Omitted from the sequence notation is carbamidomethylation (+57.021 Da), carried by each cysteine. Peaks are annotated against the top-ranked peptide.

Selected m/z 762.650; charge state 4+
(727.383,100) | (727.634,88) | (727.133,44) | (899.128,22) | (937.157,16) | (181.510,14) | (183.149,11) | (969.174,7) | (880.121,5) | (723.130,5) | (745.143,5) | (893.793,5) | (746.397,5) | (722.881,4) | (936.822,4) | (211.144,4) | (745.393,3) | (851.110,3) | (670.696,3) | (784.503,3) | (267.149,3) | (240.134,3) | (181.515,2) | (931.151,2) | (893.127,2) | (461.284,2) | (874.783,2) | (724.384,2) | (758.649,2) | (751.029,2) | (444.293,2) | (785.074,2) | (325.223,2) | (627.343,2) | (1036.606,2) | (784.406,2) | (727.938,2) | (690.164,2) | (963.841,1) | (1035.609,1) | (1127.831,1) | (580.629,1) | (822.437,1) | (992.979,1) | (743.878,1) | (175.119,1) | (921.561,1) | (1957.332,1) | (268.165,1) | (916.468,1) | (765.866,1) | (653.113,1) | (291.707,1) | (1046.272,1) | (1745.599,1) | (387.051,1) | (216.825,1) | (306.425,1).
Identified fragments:
y1 +R 175.119
y4 +VGL 444.293
y8 784.503
y9 +H 921.561
y9²⁺ 461.284
y11 +GG 1035.609
y13²⁺ +SM 627.343
y15²⁺ +GH 724.384
y23³⁺ 784.406
y25³⁺ +SL 851.110
y26³⁺ +S 880.121
y27³⁺ +G 899.128
y28³⁺ +L 936.822
y29³⁺ +P 969.174
y29⁴⁺ 727.133
b3 +AAP 240.134
b15²⁺ 727.383
PLG internal 268.165
y11+i 1036.606
Ranked matches:
#1 AAPLGSSLDLDRASVFGHSMGGHGALVVGLR	90%
PTMs: none; Chemical formula: C132H215N41O40S; Calculated monoisotopic mass: 3046.5771 Da; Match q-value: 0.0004; From protein: S-formylglutathione hydrolase (CHLRE_03g158800v5, A0A2K3DW83); Protein positions: 142-172

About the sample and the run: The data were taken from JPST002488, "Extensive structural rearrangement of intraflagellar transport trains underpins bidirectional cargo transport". Derived from Chlamydomonas reinhardtii. Conditions of this sample: strain: CC-4422 (dhc1b-3, mt+); genotype: dhc1b-3 temperature-sensitive dynein-2 heavy chain mutant; material: cilia; treatment: 34 °C for 10 hours, in situ DSSO cross-linking; medium: Tris-acetate-phosphate (TAP); extract: DSSO cross-linked peptides, size exclusion chromatography fraction; fraction: SEC A4. Digestion enzyme: trypsin. Spectra from Orbitrap Eclipse.